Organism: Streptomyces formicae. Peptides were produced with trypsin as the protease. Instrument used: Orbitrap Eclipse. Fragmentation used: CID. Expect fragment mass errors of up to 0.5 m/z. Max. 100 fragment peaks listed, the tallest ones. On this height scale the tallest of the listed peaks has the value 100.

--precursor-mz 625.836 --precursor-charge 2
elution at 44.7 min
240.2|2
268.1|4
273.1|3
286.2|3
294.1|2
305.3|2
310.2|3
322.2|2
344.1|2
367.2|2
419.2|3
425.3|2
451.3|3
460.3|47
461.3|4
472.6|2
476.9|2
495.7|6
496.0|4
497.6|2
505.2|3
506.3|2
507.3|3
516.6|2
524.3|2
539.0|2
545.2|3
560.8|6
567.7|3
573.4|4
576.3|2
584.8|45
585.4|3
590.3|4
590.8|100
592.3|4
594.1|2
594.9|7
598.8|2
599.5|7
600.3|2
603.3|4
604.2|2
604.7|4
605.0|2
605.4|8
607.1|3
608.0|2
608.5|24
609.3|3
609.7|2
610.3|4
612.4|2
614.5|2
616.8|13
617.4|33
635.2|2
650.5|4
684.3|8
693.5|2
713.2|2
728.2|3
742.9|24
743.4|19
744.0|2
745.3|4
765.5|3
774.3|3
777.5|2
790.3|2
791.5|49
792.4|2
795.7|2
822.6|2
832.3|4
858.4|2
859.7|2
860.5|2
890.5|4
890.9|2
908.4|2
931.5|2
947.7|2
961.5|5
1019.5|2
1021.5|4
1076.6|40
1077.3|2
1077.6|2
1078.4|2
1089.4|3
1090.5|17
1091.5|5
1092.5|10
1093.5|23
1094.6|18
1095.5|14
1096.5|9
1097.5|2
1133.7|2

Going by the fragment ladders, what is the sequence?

The 2+ precursor at m/z 625.836 corresponds to a neutral mass of 1249.657 Da.

y series, reading in from the C-terminus, initial value water plus a proton (19.018):
y? 460.3: +441.3 = a stretch of undetermined residues
y? 745.3: +285.0 = perhaps E + R, or V + W (order unknown)
y? 832.3: +87.0 = S
Last y ion to whole peptide (MH+): 418.4 = N with the terminal +304.21

From the N-terminus, the b series, with one proton (1.007) as its origin:
b1 419.2: +418.2 = N with the terminal +304.21
b? 791.5: +372.3 = maybe W + W
b? 890.5: +99.0 = V
b? 961.5: +71.0 = A
b? 1076.6: +115.1 = D
From the end of the b ladder to the whole peptide (MH+, less water): 156.1 = R

These steps get as far as [TMTpro]-NS[285.0]VADR, leaving the gaps open.

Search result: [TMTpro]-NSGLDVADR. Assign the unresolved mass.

285.0 Da is GLD, whose residues add up to 285.132.
Its calculated mass is 1249.659 Da, and the precursor gives 1249.657.

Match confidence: fairly confident, 95%
Peak identities: 344.1 y3-NH3+, 419.2 b1+, 460.3 y4+, 461.3 y4+ iso1, 545.2 b3-H2O+, 616.8 prec-H2O++, 745.3 y7+, 791.5 b5+, 792.4 b5+ iso1, 832.3 y8+, 890.5 b6+, 961.5 b7+, 1076.6 b8+